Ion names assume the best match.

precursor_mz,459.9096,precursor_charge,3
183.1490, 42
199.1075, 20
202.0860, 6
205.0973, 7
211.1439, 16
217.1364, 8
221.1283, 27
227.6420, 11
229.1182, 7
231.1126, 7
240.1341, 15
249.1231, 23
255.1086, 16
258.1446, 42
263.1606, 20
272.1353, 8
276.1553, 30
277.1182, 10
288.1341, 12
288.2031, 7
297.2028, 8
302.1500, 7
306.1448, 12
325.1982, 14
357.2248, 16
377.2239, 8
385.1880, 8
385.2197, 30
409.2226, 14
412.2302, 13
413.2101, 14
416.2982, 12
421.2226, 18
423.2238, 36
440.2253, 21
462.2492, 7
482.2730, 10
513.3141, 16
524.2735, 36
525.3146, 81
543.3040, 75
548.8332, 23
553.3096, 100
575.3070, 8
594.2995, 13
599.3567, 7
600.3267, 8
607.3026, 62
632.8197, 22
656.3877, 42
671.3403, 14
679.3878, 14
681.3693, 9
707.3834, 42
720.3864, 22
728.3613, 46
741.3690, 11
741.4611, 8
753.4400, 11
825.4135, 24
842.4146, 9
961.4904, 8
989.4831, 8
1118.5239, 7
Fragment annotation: y2 = 276.16, y3 = 423.22, y4 = 524.27, y5 = 671.34, y6 = 728.36, y7 = 825.41, y7^2+ = 413.21, y10^2+ = 575.31, y11^2+ = 632.82, b2 = 229.12, b3 = 385.22, b4 = 482.27, b5 = 553.31, b7 = 707.38, y2-H2O = 258.14, b11-H2O^2+ = 607.30, a3 = 357.22, a5 = 525.31, a7 = 679.39, internal-GF = 205.10, internal-FT-CO = 221.13, internal-FT-H2O = 231.11, internal-FT = 249.12, internal-DR = 272.14, internal-FE = 277.12, internal-GFT-H2O = 288.13, internal-PGF = 302.15, internal-GFT = 306.14, internal-RPA = 325.20, internal-DRPA = 440.23
Assignment: IDRPAPGFTFEK (confident)
Chemical formula: C64H96N16O18; Calculated mass: 1376.7089 Da; Precursor error: -1.4 ppm; Explained intensity: 60%; Bond coverage: 10 of 11; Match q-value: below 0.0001; From protein: MoaA/nifB/pqqE family protein (CT1440, Q8KCI1); Species: Chlorobaculum tepidum; Measured neutral mass: 1376.707 Da

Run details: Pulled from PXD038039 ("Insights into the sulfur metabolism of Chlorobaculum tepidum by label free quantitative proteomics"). Species: Chlorobaculum tepidum TLS. Conditions of this sample: material: whole cell lysate; time: 40 hours post incubation. The digest was prepared with trypsin. Spectra were acquired by HCD fragmentation.